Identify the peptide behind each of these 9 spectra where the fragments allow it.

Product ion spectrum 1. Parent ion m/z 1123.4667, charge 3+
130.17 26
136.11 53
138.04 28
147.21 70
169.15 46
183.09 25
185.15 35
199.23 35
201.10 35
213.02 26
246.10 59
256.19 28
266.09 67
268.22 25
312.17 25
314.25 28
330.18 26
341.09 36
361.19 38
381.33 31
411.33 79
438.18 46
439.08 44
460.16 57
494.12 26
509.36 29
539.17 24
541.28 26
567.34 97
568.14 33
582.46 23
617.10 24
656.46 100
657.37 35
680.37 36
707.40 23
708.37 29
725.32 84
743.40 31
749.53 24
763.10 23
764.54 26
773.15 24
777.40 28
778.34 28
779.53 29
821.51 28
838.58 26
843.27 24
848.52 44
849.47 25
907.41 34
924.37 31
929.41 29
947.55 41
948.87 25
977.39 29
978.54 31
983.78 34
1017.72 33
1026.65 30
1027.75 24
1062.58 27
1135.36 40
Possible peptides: no peptide assigned

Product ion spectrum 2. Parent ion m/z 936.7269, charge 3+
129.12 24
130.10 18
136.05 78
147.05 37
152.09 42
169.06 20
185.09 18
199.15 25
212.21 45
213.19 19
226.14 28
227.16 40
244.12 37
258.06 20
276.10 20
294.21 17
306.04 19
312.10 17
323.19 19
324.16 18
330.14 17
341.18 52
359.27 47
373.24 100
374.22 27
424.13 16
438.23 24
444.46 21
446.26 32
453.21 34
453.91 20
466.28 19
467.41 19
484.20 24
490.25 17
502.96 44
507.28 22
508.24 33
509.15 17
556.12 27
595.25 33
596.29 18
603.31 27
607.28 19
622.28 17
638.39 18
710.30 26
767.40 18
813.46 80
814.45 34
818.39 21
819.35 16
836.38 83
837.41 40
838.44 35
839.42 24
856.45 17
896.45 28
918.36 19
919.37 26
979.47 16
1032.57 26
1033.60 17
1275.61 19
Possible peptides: not identified

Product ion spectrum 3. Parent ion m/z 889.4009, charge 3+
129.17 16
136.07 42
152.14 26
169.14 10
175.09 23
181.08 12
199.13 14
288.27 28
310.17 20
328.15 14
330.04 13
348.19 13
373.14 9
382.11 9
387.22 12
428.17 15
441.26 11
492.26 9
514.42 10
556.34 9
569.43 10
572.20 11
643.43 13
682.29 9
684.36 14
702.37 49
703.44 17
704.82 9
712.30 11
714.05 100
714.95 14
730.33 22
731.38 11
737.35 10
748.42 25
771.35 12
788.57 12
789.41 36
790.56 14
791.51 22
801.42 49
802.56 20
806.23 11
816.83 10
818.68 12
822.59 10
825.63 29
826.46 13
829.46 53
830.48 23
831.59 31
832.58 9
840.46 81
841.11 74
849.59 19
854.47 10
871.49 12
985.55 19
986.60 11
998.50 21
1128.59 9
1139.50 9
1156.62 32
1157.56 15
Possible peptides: {"RDDGQASVPTEISGTS[+79.9663]PVSPNTQDK": "55%", "RDDGQASVPTEIS[+79.9663]GTSPVSPNTQDK": "20%", "RDDGQASVPTEISGT[+79.9663]SPVSPNTQDK": "10%", "RDDGQASVPT[+79.9663]EISGTSPVSPNTQDK": "5%"}
Ion assignments for the leading candidate: 841.11 b17-H3PO4++, 829.46 b8+, 801.42 a8+, 702.37 y6+, 789.41 y7+, 1156.62 b11+, 830.48 b8+ isotope, 730.33 b7+, 985.55 y9+, 703.44 y6+ isotope, 129.17 a1+ or y1-H2O+, 1157.56 b11+ isotope, 790.56 y7+ isotope, 684.36 y6-H2O+, 643.43 b6+, 387.22 b3+, 771.35 y7-H2O+ or y15-H3PO4++, 572.20 b5+, 712.30 b7-H2O+, 731.38 b7+ isotope, 986.60 y9+ isotope, 514.42 b10++, 1128.59 a11+, 1139.50 b11-NH3+ or b22++

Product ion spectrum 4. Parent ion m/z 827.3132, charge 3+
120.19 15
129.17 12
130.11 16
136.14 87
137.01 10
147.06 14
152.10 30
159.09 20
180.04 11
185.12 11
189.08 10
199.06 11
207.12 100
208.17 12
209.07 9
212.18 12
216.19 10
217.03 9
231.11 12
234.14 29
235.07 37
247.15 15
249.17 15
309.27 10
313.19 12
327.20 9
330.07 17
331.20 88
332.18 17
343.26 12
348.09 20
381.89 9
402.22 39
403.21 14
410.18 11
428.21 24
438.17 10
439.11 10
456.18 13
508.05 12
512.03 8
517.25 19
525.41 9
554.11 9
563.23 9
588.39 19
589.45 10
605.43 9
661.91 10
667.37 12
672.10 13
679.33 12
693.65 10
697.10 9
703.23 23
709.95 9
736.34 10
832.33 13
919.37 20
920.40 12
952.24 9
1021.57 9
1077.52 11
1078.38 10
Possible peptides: {"SFFTDGS[+79.9663]LDS[+79.9663]WGTSEDADAPSK": "35%", "SFFT[+79.9663]DGSLDS[+79.9663]WGTSEDADAPSK": "30%", "SFFT[+79.9663]DGS[+79.9663]LDSWGTSEDADAPSK": "15%", "SFFTDGSLDS[+79.9663]WGT[+79.9663]SEDADAPSK": "5%"}
Ion assignments for the leading candidate: 207.12 a2+, 331.20 y3+, 402.22 y4+, 235.07 b2+, 234.14 y2+, 703.23 y7+, 919.37 y9+, 159.09 imm W, 588.39 y6+, 517.25 y5+, 120.19 imm F, 147.06 y1+, 403.21 y4+ isotope, 832.33 y8+, 920.40 y9+ isotope, 313.19 y3-H2O+, 1077.52 y11+

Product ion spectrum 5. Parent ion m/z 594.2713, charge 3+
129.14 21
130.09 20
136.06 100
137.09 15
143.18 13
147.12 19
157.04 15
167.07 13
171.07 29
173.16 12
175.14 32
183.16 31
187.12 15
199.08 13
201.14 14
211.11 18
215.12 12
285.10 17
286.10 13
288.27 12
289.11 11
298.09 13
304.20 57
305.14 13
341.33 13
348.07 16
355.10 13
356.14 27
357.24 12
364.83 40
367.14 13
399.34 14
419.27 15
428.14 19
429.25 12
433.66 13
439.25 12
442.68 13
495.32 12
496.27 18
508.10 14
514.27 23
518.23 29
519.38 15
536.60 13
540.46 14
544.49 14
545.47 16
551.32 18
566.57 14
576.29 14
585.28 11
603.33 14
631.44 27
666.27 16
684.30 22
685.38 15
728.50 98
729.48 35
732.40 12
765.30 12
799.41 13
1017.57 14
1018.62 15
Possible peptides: {"ST[+79.9663]PTAEDVTAPLVDER": "65%", "S[+79.9663]TPTAEDVTAPLVDER": "30%"}
Ion assignments for the leading candidate: 728.50 y6+, 304.20 y2+, 364.83 y6++, 729.48 y6+ isotope, 175.14 y1+, 518.23 y4+, 171.07 b2-H3PO4+, 631.44 y5+, 684.30 b7-H3PO4+, 348.07 b3-H2O+, 419.27 y3+, 799.41 y7+

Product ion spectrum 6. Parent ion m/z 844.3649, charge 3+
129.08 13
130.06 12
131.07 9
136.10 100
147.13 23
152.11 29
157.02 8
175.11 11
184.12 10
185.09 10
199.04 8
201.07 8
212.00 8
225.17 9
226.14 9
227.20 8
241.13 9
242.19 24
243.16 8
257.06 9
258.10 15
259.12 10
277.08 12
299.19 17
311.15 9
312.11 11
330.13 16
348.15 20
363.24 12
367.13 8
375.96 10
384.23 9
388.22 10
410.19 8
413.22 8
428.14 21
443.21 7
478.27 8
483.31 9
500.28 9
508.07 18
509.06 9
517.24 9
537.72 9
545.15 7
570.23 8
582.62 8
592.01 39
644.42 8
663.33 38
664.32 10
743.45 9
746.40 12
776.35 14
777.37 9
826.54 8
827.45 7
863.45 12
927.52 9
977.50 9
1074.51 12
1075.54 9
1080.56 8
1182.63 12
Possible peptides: {"LQEEFEATLGGS[+79.9663]DPNSIANDTDK": "75%", "LQEEFEAT[+79.9663]LGGSDPNSIANDTDK": "25%"}
Ion assignments for the leading candidate: 663.33 y6+, 242.19 b2+, 147.13 y1+, 776.35 y7+ or b6+, 129.08 y1-H2O+, 1074.51 y10+, 863.45 y8+, 363.24 y3+, 664.32 y6+ isotope, 1075.54 y10+ isotope, 225.17 b2-NH3+, 500.28 b4+, 743.45 y15-H3PO4++, 977.50 y9+, 478.27 y4+

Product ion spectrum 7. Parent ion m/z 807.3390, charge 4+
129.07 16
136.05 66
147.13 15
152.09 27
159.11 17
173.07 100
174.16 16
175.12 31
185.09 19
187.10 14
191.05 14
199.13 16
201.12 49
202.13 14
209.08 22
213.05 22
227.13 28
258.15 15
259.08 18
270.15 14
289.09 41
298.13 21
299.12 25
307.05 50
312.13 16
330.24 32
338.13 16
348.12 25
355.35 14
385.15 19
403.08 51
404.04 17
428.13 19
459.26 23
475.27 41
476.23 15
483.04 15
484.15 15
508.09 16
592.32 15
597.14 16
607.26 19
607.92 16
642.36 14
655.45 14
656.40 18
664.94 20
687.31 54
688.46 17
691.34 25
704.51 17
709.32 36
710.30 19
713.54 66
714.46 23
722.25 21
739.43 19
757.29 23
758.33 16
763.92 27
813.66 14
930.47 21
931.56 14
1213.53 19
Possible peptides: {"TVEEPSNPEASSSTSVTPDVS[+79.9663]DNEPDHYR": "65%", "TVEEPSNPEASSSTSVT[+79.9663]PDVSDNEPDHYR": "30%"}
Ion assignments for the leading candidate: 173.07 a2+, 713.54 y12-H3PO4++ or y11++, 136.05 imm Y, 687.31 y5+, 201.12 b2+, 475.27 y3+, 330.24 b3+, 175.12 y1+, 763.92 y13-H3PO4++, 459.26 b4+, 757.29 b7+, 930.47 y7+, 664.94 y11-H3PO4++, 1213.53 y10-H3PO4+, 656.40 y10++, 688.46 y5+ isotope, 312.13 b3-H2O+, 338.13 y2+, 476.23 y3+ isotope, 931.56 y7+ isotope

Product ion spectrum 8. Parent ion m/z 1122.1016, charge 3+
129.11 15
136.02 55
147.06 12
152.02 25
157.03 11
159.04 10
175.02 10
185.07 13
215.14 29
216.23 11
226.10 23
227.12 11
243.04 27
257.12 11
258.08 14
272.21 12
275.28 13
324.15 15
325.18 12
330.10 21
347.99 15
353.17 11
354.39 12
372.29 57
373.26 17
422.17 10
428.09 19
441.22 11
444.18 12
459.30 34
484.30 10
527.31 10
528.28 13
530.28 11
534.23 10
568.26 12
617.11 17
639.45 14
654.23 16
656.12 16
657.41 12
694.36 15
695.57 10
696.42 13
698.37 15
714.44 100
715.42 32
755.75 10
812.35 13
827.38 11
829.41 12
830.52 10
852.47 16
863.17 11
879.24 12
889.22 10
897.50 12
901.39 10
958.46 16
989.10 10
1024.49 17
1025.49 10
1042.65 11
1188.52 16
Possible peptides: none found

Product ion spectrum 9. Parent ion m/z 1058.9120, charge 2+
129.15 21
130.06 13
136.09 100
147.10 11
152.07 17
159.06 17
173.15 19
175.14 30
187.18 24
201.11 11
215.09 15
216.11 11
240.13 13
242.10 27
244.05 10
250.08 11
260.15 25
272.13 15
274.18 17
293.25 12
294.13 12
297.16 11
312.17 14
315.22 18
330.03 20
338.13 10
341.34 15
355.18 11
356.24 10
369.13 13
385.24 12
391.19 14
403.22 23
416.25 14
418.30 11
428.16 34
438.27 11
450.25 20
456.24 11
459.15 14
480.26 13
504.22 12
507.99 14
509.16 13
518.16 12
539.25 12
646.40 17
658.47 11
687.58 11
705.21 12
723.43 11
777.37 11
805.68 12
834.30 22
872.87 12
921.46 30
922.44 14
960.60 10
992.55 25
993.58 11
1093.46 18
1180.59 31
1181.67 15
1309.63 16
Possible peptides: {"SATLS[+79.9663]S[+79.9663]TESTASGMQDEVR": "20%", "SATLSS[+79.9663]T[+79.9663]ESTASGMQDEVR": "15%", "SAT[+79.9663]LS[+79.9663]STESTASGMQDEVR": "15%", "SAT[+79.9663]LSS[+79.9663]TESTASGMQDEVR": "10%"}
Ion assignments for the leading candidate: 1180.59 y11+, 921.46 y8+, 175.14 y1+, 242.10 b3-H2O+, 992.55 y9+, 260.15 b3+, 403.22 y3+, 834.30 y7+, 1093.46 y10+, 274.18 y2+, 159.06 b2+, 646.40 y5+, 1309.63 y12+, 1181.67 y11+ isotope, 922.44 y8+ isotope, 385.24 y3-H2O+, 872.87 y15++, 518.16 y4+, 777.37 y6+, 993.58 y9+ isotope, 355.18 b4-H2O+

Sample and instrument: The material is from Mus musculus. Spectrometer: Orbitrap Fusion Lumos. Fragment m/z values are accurate only to about 0.5.